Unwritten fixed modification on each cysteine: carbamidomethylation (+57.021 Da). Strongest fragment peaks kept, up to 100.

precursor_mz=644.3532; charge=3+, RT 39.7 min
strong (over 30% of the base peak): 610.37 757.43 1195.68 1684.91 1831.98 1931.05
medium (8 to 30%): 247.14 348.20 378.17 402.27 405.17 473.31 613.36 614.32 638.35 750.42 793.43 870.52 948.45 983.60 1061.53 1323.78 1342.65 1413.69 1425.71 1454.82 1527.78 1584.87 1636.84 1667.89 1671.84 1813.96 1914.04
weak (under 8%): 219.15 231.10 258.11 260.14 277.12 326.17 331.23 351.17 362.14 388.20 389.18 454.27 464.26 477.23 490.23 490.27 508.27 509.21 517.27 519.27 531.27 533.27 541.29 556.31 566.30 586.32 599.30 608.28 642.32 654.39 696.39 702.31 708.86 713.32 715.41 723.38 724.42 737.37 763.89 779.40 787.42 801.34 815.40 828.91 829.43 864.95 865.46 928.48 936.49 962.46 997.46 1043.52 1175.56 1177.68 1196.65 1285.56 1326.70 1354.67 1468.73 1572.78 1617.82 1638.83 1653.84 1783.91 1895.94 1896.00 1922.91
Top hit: VFTEMKPDIIFHAAALK (99%)
Calculated mass: 1930.0386 Da; Precursor mass error: -0.5 ppm; Matched intensity: 64%; Cleavages seen: 14 of 16; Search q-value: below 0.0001; Species: Caulobacter vibrioides; Observed mass: 1930.038 Da; Stretches of unproven order: P7-D8, L16-K17
Assigned peaks: y(3) = 331.23, y(4) = 402.27, y(5) = 473.31, y(6) = 610.37, y(7) = 757.43, y(8) = 870.52, y(9) = 983.60, y(11) = 1195.68, y(12) = 1323.78, y(13) = 1454.82, y(15) = 1684.91, y(16) = 1831.98, b(2) = 247.14, b(3) = 348.20, b(4) = 477.23, b(5) = 608.28, b(8) = 948.45, b(9) = 1061.53, b(9)++ = 531.27, b(15) = 1671.84, y(11)-H2O = 1177.68, y(15)-NH3 = 1667.89, y(16)-H2O = 1813.96, b(9)-H2O = 1043.52, b(15)-H2O = 1653.84, a(2) = 219.15, prec-H2O+++ = 638.35, prec = 1931.05, int. TE = 231.10, int. MK = 260.14, int. PDI = 326.17, int. TEM = 362.14, int. FTE = 378.17, int. EMK = 389.18, int. KPDI = 454.27, int. TEMK = 490.23, int. FTEM = 509.21, int. PDIIF = 586.32, int. PDIIFH = 723.38

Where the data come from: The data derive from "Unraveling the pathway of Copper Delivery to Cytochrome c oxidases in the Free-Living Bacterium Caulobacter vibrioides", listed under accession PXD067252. The specimen is from Caulobacter vibrioides NA1000. Experimental condition: strain: NA1000; material: whole cells. Digestion was done with trypsin. Measured on timsTOF Pro.